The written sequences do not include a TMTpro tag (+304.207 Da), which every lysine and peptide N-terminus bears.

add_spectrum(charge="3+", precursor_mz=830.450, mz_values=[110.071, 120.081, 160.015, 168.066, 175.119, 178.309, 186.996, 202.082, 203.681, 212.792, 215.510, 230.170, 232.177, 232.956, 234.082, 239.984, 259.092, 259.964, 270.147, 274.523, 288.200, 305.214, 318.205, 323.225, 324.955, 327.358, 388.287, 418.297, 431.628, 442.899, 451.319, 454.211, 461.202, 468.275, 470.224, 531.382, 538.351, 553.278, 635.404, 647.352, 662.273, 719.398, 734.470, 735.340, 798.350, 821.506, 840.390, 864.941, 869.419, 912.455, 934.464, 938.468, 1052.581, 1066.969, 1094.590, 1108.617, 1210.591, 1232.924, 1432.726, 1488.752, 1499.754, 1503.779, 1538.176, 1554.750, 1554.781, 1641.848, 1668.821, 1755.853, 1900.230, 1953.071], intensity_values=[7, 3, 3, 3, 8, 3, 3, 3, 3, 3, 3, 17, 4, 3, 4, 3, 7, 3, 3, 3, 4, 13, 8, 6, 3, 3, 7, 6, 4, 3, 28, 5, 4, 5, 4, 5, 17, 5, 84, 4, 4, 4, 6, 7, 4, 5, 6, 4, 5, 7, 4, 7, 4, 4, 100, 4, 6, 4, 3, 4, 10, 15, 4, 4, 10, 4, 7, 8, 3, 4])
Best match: RAFNSVDPTFDNSVPSK
Certainty: good
Mods: only the fixed ones; Share of listed intensity explained: 55%; Protein match: DnaJ homolog subfamily C member 2 (Dnajc2, P54103); Neutral mass: 2488.328 Da; Residues whose order the peaks leave open: R1-D7, P8-D11
Fragment matches:
* 120.08 = F immonium
* 202.08 = int(NS)
* 305.21 = whole tag
* 318.21 = y3++
* 451.32 = y1
* 461.20 = int(DPTF)
* 468.28 = y6++
* 538.35 = y2
* 635.40 = y3
* 662.27 = int(PTFDNS)
* 734.47 = y4
* 821.51 = y5
* 869.42 = b13-H2O++
* 1094.59 = b7
* 1554.78 = b11
* 1668.82 = b12
* 1755.85 = b13

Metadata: Species: Mus musculus. Cleavage enzyme: trypsin. MS/MS acquired on Orbitrap Fusion Lumos.